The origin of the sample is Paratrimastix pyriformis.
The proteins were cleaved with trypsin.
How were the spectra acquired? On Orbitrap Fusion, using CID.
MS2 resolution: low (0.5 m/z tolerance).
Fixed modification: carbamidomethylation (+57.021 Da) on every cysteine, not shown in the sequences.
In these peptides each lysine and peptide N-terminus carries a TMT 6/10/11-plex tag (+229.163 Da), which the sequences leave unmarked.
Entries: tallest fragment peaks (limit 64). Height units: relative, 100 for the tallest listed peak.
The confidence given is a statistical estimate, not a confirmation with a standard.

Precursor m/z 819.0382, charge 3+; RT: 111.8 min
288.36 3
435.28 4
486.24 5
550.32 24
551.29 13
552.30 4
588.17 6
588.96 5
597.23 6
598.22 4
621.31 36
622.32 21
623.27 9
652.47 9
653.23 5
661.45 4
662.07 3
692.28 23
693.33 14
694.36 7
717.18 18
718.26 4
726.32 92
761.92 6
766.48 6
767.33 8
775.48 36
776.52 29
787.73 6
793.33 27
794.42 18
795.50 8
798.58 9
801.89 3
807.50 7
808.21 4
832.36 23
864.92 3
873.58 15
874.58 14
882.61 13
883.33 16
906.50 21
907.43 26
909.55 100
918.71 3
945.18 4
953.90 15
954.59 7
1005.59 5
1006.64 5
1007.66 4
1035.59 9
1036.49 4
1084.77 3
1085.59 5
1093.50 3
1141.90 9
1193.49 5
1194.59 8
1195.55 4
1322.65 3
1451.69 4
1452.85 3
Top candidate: SEDDDDEGTQEVLTAADM[Oxidation]LR (confident)
Mods: oxidation on M18
Chemical formula: C95[13C]4H160N25[15N]O44S
Precursor mass error: +0.8 ppm
Cleavages seen: 10 of 19
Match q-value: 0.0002
Protein: Ubiquitinconjugating enzyme subfamily protein (PAPYR_6789, A0ABQ8UK41)
Species: Paratrimastix pyriformis
Residues the ladder does not order: S1-E7, G8-T9, E11-V12, L19-R20
Marked peaks: {"288.36": "y(2)+", "435.28": "y(3)+", "550.32": "y(4)+", "621.31": "y(5)+", "652.47": "b(10)-H2O++", "661.45": "b(10)++", "692.28": "y(6)+", "693.33": "y(6)+ 13C", "775.48": "y(14)++ or b(12)++", "793.33": "y(7)+", "794.42": "y(7)+ 13C", "832.36": "b(13)++", "873.58": "b(14)-H2O++", "882.61": "b(14)++", "906.50": "y(8)+", "953.90": "b(16)++", "1035.59": "b(7)+", "1036.49": "b(7)+ 13C", "1084.77": "b(18)++", "1193.49": "b(9)+"}